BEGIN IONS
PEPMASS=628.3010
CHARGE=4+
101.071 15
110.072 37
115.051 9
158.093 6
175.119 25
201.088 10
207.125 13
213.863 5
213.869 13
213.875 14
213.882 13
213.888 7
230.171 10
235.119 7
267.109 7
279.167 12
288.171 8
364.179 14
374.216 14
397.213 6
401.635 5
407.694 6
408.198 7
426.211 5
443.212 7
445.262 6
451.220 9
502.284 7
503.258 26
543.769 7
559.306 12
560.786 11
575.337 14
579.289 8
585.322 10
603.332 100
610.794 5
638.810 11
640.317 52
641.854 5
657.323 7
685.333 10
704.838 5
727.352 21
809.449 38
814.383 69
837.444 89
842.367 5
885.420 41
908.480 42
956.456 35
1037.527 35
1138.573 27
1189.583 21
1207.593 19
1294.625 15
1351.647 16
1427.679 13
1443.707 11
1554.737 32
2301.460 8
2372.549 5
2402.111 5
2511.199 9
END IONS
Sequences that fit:
1. (tmt)-QSGTPHAETSSGGQAASSHEQAR, 99%
Modifications: a TMT 6/10/11-plex tag on the N-terminus; Monoisotopic mass: 2509.1745 Da; Error: +0.2 ppm; Share of listed intensity explained: 79%; Bond coverage: 16 of 22; Source protein: Filaggrin (FLG, P20930); Residues: 1004-1026; Taxon: Homo sapiens; Residues whose order the peaks leave open: Q1-S2, P5-H6, S10-G12, G13-Q14, Q21-A22
Annotated peaks: 603.33 -> b4; 837.44 -> b6; 814.38 -> y7; 640.32 -> y5; 908.48 -> b7; 885.42 -> y8; 809.45 -> a6; 110.07 -> imm. H; 956.46 -> y9; 1037.53 -> b8; 1554.74 -> b14; 1138.57 -> b9; 503.26 -> y4; 175.12 -> y1; 727.35 -> y6; 1207.59 -> b10-H2O; 1351.65 -> b12-H2O; 101.07 -> imm. Q; 1294.63 -> b11-H2O; 575.34 -> a4; 374.22 -> y3; 364.18 -> y6++; 207.13 -> int PH-CO; 560.79 -> b9-H2O++; 230.17 -> cleaved tag; 201.09 -> int AE; 585.32 -> b4-H2O; 685.33 -> b12++; 115.05 -> int GG; 267.11 -> int HE; 443.21 -> y8++; 502.28 -> b3; 235.12 -> int PH; 407.69 -> y7++; 445.26 -> b2; 158.09 -> y1-NH3; 704.84 -> b13-H2O++

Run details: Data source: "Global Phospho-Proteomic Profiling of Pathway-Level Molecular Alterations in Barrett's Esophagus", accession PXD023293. The biological source of the sample is Homo sapiens. Sample conditions: material: esophageal biopsy; multiplexed: Barrett's esophagus, paired adjacent normal and non-Barrett's control biopsies. Protein digestion was performed with trypsin. Instrument used: Q Exactive HF-X. Note that fragments of known charge are reported as if singly charged.